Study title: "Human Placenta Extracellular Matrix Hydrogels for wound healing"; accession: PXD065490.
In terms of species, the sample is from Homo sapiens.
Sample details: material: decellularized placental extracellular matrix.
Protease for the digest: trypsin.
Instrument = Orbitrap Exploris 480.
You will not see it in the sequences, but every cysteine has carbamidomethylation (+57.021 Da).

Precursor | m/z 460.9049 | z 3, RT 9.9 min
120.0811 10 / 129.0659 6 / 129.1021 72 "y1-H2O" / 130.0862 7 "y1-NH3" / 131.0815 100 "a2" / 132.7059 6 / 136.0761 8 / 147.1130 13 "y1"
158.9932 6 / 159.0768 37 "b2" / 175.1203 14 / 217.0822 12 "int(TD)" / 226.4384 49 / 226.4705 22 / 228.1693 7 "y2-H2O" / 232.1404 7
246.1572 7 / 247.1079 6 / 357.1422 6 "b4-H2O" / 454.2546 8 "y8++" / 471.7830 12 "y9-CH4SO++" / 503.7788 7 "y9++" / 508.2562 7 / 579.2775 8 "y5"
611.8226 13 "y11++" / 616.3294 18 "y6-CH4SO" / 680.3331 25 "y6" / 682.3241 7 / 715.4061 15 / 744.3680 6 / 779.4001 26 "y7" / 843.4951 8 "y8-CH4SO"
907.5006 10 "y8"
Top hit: SATDVKVTADM[Oxidation]VK
Reliability: very strong
Next best: none
Modifications: oxidation on M11
Chemical formula: C57H101N15O22S
Calculated monoisotopic mass: 1379.6966 Da
Mass error: -2.7 ppm
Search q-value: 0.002
From protein: Laminin subunit beta-1 (LAMB1, P07942)
Residues the ladder does not order: S1-A2, T3-D4, A9-V12